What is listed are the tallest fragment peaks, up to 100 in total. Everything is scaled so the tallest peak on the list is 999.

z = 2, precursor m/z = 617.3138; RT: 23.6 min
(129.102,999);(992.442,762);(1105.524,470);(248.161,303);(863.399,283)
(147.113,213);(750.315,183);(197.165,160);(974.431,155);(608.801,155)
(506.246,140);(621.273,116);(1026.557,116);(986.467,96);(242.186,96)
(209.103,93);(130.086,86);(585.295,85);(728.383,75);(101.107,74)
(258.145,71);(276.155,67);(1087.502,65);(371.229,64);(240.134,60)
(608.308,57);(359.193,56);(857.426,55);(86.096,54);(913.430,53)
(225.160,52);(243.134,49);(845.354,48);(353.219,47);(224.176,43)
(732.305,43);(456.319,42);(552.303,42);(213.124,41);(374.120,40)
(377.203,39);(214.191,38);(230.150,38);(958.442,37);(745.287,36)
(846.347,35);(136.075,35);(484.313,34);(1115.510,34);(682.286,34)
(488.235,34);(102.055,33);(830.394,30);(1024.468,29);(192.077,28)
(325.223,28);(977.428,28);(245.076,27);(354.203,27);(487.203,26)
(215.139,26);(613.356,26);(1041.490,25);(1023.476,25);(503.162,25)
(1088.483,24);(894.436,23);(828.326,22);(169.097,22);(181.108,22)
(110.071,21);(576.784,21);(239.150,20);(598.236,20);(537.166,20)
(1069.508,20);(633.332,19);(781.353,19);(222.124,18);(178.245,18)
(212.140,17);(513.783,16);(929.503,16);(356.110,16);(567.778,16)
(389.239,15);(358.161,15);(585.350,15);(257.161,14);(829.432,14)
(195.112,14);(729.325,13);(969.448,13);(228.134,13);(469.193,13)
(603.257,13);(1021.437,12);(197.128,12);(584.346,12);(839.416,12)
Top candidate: KIEIEDEETK
ID confidence: confident, 99%
Also possible: none in contention
Mods: none
Molecular formula: C52H88N12O22
Theoretical neutral mass: 1232.6136 Da
Matched intensity: 75%
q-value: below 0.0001
Precursor neutral mass: 1232.613 Da
Interpreted peaks:
- 147.113: y1
- 248.161: y2
- 377.203: y3
- 506.246: y4
- 621.273: y5
- 750.315: y6
- 863.399: y7
- 992.442: y8
- 1105.524: y9
- 242.186: b2
- 371.229: b3
- 484.313: b4
- 613.356: b5
- 728.383: b6
- 857.426: b7
- 986.467: b8
- 129.102: y1-H2O
- 130.086: y1-NH3
- 230.150: y2-H2O
- 359.193: y3-H2O
- 488.235: y4-H2O
- 603.257: y5-H2O
- 732.305: y6-H2O
- 974.431: y8-H2O
- 224.176: b2-H2O
- 225.160: b2-NH3
- 353.219: b3-H2O
- 354.203: b3-NH3
- 839.416: b7-H2O
- 969.448: b8-NH3
- 1069.508: b9-H2O
- 101.107: a1
- 214.191: a2
- 456.319: a4
- 829.432: a7
- 608.308: precursor-H2O^2+
- 608.801: precursor-NH3^2+
- 215.139: internal IE-CO
- 243.134: internal IE
- 245.076: internal ED
- 356.110: internal EDE-H2O
- 358.161: internal IED
- 374.120: internal EDE
- 487.203: internal EIED
- 503.162: internal EDEE
- 86.096: immonium L/I
- 102.055: immonium E
Likely interfering peptide: KQM[Oxidation]YDYIEK (2+, m/z 617.29): b2 257.161, y2 276.155, y3 389.239, y4 552.303, b5 682.286, y6 830.394, b6 845.354, y7 977.428

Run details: The sample comes from Prevotella intermedia ATCC 25611 = DSM 20706. Conditions of this sample: strain: ATCC 25611. The peptides come from proteins digested with trypsin. The instrument was Orbitrap Fusion Lumos.